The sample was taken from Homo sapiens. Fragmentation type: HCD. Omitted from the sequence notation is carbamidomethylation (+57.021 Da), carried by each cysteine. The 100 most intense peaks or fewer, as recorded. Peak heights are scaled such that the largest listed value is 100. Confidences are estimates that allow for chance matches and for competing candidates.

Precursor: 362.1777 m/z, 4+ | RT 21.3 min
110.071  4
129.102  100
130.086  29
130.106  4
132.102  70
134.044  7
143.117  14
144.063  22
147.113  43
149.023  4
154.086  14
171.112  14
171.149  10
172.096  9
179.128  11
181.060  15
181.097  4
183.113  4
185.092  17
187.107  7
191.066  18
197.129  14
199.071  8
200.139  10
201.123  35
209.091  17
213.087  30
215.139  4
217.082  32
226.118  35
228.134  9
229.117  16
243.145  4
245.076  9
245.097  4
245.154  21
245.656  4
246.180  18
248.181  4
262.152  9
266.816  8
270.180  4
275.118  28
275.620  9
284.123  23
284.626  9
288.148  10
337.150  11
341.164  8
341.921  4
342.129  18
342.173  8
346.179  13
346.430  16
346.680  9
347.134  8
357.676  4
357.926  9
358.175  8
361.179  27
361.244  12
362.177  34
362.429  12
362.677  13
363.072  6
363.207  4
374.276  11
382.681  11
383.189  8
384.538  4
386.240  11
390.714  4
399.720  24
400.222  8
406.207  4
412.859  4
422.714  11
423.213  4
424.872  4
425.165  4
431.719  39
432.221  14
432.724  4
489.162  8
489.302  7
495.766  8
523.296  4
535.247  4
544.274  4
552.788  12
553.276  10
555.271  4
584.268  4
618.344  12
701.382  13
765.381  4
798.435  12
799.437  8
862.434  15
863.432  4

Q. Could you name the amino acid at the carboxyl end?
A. K, lysine.

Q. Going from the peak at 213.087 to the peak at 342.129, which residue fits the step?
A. A difference of 129.042 is observed; it matches glutamate (E), residue mass 129.043.

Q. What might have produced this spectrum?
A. PDENKPM[+15.9949]EDKVK
Probability correct: 99%
Lower-ranked matches: none in contention

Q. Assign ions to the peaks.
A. [(129.10, "y1-H2O"), (130.09, "y1-NH3"), (130.11, "y1-H2O M+1"), (147.11, "y1"), (179.13, "y3-NH3^2"), (185.09, "a2"), (213.09, "b2"), (245.15, "y4^2"), (245.66, "y4^2 M+1"), (246.18, "y2"), (284.12, "b5-NH3^2"), (284.63, "b5-NH3^2 M+1"), (288.15, "y7^3"), (341.16, "b6^2"), (342.13, "b3"), (346.18, "precursor-CH4SO^4"), (346.43, "precursor-CH4SO^4 M+1"), (346.68, "precursor-CH4SO^4 M+2"), (357.68, "precursor-H2O^4"), (357.93, "precursor-NH3^4"), (358.18, "precursor-NH3^4 M+1"), (362.18, "precursor^4"), (362.43, "precursor^4 M+1"), (362.68, "precursor^4 M+2"), (374.28, "y3"), (383.19, "y6^2"), (399.72, "y7-CH4SO^2"), (400.22, "y7-CH4SO^2 M+1"), (422.71, "y7-H2O^2"), (423.21, "y7-H2O^2 M+1"), (431.72, "y7^2"), (432.22, "y7^2 M+1"), (432.72, "y7^2 M+2"), (489.16, "internal-PM[+15.9949]ED"), (489.30, "y4"), (495.77, "y8^2"), (544.27, "y9-NH3^2"), (552.79, "y9^2"), (584.27, "b5"), (618.34, "y5"), (701.38, "y6-CH4SO"), (765.38, "y6"), (798.44, "y7-CH4SO"), (799.44, "y7-CH4SO M+1"), (862.43, "y7"), (863.43, "y7 M+1")]